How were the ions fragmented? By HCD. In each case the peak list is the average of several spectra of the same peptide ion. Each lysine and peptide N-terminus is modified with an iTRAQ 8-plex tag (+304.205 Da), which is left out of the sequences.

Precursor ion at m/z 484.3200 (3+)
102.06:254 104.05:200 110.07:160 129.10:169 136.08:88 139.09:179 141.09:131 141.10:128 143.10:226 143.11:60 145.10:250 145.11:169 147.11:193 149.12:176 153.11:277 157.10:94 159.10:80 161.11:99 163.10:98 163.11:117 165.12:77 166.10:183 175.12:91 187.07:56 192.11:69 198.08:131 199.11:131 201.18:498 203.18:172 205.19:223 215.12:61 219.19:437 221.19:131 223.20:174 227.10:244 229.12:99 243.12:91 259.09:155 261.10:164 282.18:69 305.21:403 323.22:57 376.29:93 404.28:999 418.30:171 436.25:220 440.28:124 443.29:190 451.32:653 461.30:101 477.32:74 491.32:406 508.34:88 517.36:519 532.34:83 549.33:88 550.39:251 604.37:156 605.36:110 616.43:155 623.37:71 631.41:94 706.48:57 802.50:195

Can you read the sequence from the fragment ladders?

Since the precursor at m/z 484.3200 has charge 3+, its neutral mass is 1449.938 Da.

y series, reading in from the C-terminus, initial value water plus a proton (19.018):
y1 451.32: +432.30 = K(+304.21)
y2 550.39: +99.07 = V
y ion 706.48: +156.09 = a gap, perhaps R, or G + V
From the end of the y ladder to the whole peptide (MH+): 744.47 = a gap, not read here

b series, N-terminal end first, starting from the mass of a proton (1.007):
b1 404.28: +403.27 = V with the terminal +304.21
b2 517.36: +113.08 = L/I
b3 616.43: +99.07 = V
b ion 802.50: +186.07 = a gap, perhaps W, or A + D, or E + G
From the last b ion to the whole peptide (MH+ - H2O): 630.43 = a gap, not read here

Between the cleavages of b 616.43 and y 706.48, by the precursor mass: 129.04 = E
Between the cleavages of b 802.50 and y 706.48, by the precursor mass: 57.03 = G
Between the cleavages of b 802.50 and y 550.39, by the precursor mass: 99.06 = V

The matched peptide is VIVEGVVK, calculated mass 1449.938 Da. The ladders do not distinguish L from I.

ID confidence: 0.99
Annotation: {"102.06": "Imm-E", "305.21": "intact tag", "376.29": "a(1)", "404.28": "b(1)", "451.32": "y(1)", "517.36": "b(2)", "550.39": "y(2)", "616.43": "b(3)", "706.48": "y(4)", "802.50": "b(5)"}